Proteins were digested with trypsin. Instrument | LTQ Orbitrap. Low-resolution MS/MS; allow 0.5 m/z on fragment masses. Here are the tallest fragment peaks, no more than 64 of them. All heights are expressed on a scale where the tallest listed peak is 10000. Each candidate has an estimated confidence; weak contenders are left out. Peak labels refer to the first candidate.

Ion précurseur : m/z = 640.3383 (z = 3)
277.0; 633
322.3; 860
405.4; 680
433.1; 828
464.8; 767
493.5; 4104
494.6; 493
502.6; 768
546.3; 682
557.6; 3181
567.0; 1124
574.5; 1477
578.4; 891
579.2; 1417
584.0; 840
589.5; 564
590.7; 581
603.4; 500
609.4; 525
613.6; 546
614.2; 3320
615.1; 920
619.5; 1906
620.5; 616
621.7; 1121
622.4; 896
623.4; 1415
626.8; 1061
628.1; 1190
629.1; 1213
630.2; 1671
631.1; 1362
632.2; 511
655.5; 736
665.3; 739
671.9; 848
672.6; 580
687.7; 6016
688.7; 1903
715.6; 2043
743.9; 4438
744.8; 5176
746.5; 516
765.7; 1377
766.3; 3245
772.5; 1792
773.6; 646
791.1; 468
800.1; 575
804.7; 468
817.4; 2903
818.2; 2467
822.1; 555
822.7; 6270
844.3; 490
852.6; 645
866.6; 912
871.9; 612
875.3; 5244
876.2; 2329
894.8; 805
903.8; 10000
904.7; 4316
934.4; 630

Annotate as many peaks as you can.
772.5 y6; 464.8 y7++; 493.5 y8++; 557.6 y9++; 614.2 y10++; 687.7 y11++; 743.9 y12++; 817.4 y13++; 875.3 y14++; 584.0 y14+++; 903.8 y15++; 433.1 b4; 546.3 b5; 934.4 b8; 574.5 b10++; 773.6 y6 13C

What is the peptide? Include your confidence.
- IGDFLM[+15.9949]LQGRPC[+57.0215]QVIR: high

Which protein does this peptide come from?
Woronin body major protein (LEL_07355, A0A168FM40, Akanthomyces lecanii), residues 430 to 445.

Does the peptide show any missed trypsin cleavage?
There are none.

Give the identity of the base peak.
What appears at m/z 903.8 is y15++, namely the last 15 residues (GDFLMLQGRPCQVIR), charge 2+.